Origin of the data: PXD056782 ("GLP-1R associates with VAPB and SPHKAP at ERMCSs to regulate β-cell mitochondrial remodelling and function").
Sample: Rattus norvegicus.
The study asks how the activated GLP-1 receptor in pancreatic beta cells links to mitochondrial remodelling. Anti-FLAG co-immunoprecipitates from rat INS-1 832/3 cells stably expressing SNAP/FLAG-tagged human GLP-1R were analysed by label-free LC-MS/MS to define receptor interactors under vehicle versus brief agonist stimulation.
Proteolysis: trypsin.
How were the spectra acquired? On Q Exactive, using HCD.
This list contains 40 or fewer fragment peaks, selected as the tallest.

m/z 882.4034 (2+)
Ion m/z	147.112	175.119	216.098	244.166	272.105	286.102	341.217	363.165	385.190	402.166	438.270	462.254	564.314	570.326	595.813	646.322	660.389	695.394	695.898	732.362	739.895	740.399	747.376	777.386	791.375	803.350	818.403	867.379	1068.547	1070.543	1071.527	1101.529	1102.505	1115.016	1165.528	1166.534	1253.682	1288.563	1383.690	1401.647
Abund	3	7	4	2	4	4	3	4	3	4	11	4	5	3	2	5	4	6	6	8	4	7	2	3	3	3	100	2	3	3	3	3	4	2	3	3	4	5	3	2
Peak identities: 147.112: y1, 803.350: y6, 1102.505: y9, 1288.563: y11, 1401.647: y12, 216.098: b2, 363.165: b3
Top candidate: NTFLGEAEVHMDSWK
Estimated confidence: 90%
Could also be: none found
PTMs: none | Formula: C78H114N20O25S | Monoisotopic mass: 1762.7985 Da | Precursor mass error: -3.5 ppm | Bond coverage: 6 of 14 | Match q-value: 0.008 | Protein match: Synaptotagmin-like protein 4 (Sytl4, Q8VHQ7) | Position in protein: 456-470 | Precursor neutral mass: 1762.792 Da | Order not shown by the fragments: N1-T2, G5-E6, A7-V9, H10-W14